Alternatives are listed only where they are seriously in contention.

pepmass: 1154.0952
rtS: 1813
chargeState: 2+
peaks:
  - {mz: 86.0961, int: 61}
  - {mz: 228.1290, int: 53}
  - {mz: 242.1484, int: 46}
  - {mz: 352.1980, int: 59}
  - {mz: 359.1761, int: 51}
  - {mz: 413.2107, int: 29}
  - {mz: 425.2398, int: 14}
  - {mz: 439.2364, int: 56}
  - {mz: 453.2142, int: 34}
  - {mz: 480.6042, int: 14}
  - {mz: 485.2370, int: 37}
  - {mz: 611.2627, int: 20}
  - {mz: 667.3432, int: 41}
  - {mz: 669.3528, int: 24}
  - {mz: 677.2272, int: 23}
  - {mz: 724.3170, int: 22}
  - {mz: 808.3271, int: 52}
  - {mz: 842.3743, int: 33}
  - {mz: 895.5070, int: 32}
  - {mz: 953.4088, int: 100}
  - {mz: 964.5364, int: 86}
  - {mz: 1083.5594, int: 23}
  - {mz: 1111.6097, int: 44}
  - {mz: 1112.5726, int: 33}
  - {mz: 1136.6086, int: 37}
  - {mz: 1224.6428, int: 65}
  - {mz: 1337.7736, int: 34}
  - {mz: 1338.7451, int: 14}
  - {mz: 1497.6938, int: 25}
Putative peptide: ENLNEELQILFPNINIHEK
Confidence in the match: fairly confident
Other possibilities: none found
Modified residues: none
Theoretical neutral mass: 2306.1907 Da
Precursor mass error: -6.4 ppm
Share of listed intensity explained: 57%
Bond coverage: 6 of 18
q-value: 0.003
Fragment matches: 413.2107 [y3] | 964.5364 [y8] | 1111.6097 [y9] | 1224.6428 [y10] | 1337.7736 [y11] | 842.3743 [b7] | 1083.5594 [b9] | 453.2142 [b4-H2O] | 953.4088 [b8-NH3] | 242.1484 [internal-LQ] | 359.1761 [internal-FPN] | 439.2364 [internal-PNIN] | 86.0961 [immonium L/I]

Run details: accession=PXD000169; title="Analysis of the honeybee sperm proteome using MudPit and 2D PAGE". The sample comes from Apis mellifera. enzyme=trypsin.